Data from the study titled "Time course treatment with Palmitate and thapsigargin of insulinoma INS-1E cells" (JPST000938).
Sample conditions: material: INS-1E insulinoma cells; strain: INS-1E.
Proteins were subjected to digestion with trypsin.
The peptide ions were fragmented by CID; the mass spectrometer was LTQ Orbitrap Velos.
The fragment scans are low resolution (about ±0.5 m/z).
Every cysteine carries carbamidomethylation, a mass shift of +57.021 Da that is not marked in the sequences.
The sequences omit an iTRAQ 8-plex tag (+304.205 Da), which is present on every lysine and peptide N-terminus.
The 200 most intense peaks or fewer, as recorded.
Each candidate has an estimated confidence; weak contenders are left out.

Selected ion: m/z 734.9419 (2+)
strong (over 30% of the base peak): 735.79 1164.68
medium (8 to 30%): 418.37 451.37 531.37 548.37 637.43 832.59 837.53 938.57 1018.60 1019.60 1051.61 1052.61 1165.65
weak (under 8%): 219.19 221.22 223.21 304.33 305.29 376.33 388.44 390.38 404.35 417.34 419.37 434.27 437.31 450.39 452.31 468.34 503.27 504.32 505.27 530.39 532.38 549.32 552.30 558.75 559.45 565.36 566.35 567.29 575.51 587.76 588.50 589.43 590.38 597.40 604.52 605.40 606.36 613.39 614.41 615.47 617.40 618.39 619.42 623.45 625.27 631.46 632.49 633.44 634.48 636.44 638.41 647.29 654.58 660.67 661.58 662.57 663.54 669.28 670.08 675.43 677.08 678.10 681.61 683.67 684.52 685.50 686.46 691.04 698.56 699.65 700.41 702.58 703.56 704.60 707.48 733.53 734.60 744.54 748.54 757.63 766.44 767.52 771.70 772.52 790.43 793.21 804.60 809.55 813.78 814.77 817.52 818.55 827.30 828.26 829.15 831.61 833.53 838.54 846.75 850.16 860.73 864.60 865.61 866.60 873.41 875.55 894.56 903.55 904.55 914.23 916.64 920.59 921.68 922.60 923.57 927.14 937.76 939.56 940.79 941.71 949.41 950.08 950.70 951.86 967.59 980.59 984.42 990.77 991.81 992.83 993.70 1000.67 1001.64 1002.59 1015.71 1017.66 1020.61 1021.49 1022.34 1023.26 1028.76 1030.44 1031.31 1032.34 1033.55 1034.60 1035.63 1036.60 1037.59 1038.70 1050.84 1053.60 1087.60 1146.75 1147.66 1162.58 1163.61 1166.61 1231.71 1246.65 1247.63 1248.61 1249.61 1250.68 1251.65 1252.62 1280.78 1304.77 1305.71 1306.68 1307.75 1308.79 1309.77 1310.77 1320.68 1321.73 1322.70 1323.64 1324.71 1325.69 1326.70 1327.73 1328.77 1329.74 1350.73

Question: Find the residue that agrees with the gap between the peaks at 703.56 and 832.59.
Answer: It works out to 129.03, which fits glutamate (E) (residue mass 129.04).

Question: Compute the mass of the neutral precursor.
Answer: 1467.869 Da, where the mass equals 2 times (m/z − 1.00728).

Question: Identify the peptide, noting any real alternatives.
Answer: LLTAEADK - very strong

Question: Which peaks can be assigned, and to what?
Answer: a1 at 390.38 | b1 at 418.37 | y1 at 451.37 | y1 M+1 at 452.31 | b2 at 531.37 | b2 M+1 at 532.38 | y2-H2O at 548.37 | y2 at 566.35 | y2 M+1 at 567.29 | a3 at 604.52 | b3-H2O at 614.41 | b3-H2O M+1 at 615.47 | b3 at 632.49 | b3 M+1 at 633.44 | y3 at 637.43 | y3 M+1 at 638.41 | b4-H2O at 685.50 | b4-H2O M+1 at 686.46 | b4 at 703.56 | b4 M+1 at 704.60 | y4 at 766.44 | y4 M+1 at 767.52 | b5 at 832.59 | b5 M+1 at 833.53 | y5 at 837.53 | y5 M+1 at 838.54 | b6 at 903.55 | b6 M+1 at 904.55 | y6-H2O at 920.59 | y6-H2O M+1 at 921.68 | y6 at 938.57 | y6 M+1 at 939.56 | b7 at 1018.60 | b7 M+1 at 1019.60 | y7 at 1051.61 | y7 M+1 at 1052.61

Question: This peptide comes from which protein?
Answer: Pleiotropic regulator 1 (Plrg1, Q9WUC8, Rattus norvegicus), residues 477 to 484.

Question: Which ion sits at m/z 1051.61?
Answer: m/z 1051.61 is due to y7, that is, the last 7 residues (LTAEADK), charge 1+.

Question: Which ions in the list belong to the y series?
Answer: y1, y2, y3, y4, y5, y6 and y7.